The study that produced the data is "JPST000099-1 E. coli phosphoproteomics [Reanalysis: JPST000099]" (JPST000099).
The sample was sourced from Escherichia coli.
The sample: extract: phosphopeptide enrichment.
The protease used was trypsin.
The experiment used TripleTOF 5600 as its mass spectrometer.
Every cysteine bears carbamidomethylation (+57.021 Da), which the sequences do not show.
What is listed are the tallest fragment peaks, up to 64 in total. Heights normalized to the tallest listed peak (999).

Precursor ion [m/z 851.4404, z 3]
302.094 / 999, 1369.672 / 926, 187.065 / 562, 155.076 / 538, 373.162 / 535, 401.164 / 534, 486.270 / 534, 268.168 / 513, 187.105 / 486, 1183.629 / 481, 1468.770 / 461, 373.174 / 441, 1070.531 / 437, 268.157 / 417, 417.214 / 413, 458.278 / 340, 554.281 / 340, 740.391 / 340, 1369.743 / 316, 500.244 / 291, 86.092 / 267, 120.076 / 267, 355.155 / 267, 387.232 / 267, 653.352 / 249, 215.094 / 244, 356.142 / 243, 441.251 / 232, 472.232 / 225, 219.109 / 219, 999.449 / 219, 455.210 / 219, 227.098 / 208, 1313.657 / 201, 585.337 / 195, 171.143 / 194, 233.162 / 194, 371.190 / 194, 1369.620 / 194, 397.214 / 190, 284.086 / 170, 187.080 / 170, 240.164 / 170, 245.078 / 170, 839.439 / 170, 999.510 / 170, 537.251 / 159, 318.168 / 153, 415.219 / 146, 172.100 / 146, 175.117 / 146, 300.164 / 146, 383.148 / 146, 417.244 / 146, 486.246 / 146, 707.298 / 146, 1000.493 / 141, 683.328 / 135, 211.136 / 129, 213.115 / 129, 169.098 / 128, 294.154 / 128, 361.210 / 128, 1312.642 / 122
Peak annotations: b3 302.094, y13 1369.672, b4 401.164, int(PGLFA) 486.270, int(PGL) 268.168, b12 1183.629, a4 373.174, y10 1070.531, y4 417.214, y5 554.281, y7 740.391, b5 500.244, y6 653.352, int(PGLFAV) 585.337, int(GEIA) 371.190, b3-H2O 284.086, y8 839.439, y5-NH3 537.251, y1 175.117, b4-H2O 383.148, int(VHG) 294.154, y12 1312.642
ID: GEDVVVPGLFAVGEIACVSVHGANR
Assignment confidence: very strong, 99%
Formula: C111H178N32O35S; Share of listed intensity explained: 44%; Cleavages seen: 12 of 24; From protein: Succinate dehydrogenase flavoprotein subunit (sdhA, P0AC43); Residues: 375-399; Taxon: Escherichia coli; Measured neutral mass: 2551.299 Da; Order not fixed by the main ion series: G1-D3, V6-V12, E14-I15, A16-C17, G22-N24